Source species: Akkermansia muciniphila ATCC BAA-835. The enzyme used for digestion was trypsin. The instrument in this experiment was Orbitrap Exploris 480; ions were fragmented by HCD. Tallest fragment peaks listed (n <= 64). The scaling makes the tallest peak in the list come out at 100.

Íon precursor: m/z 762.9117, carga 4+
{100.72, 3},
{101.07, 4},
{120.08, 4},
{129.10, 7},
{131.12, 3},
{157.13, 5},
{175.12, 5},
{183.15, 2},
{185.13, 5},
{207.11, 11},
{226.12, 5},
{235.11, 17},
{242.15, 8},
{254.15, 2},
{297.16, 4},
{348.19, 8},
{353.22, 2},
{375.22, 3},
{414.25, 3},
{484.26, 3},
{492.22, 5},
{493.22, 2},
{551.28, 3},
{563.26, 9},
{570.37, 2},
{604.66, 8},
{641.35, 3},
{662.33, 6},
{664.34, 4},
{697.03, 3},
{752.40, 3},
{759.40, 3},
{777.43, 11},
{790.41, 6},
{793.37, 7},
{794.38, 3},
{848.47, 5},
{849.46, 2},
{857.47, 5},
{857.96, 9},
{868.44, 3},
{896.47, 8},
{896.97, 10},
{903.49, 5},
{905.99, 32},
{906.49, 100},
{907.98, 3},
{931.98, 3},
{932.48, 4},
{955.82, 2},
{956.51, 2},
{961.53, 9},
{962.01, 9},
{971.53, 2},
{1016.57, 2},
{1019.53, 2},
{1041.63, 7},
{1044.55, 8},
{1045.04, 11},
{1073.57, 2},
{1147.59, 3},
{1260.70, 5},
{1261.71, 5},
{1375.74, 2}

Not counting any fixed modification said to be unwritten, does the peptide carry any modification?
Modifications to report: none.

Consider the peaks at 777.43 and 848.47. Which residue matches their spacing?
The residue matching the gap of 71.04 is alanine (A), residue mass 71.04.

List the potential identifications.
LAPGKFYALPQAPQQYKQLLMVAGMER, probability 99%

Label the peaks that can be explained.
101.07 Imm-Q | 120.08 Imm-F | 157.13 a2 | 175.12 y1 | 185.13 b2 | 226.12 APG internal | 297.16 PQA internal | 492.22 y4 | 563.26 y5 | 662.33 y6 | 664.34 y17^3+ | 777.43 b7 | 793.37 y7 | 848.47 b8 | 896.47 y15^2+ | 896.97 y15^2+ M+1 | 931.98 y16^2+ | 932.48 y16^2+ M+1 | 1019.53 y9 | 1044.55 y18^2+ | 1045.04 y18^2+ M+1 | 1147.59 y10
Probably co-isolated: SFIQPPLENPFLISEAEAKR, charge 3, m/z 762.74; its peaks: 235.11 b2 | 348.19 b3 | 790.41 y7 | 903.49 y8 | 1016.57 y9 | 1260.70 y11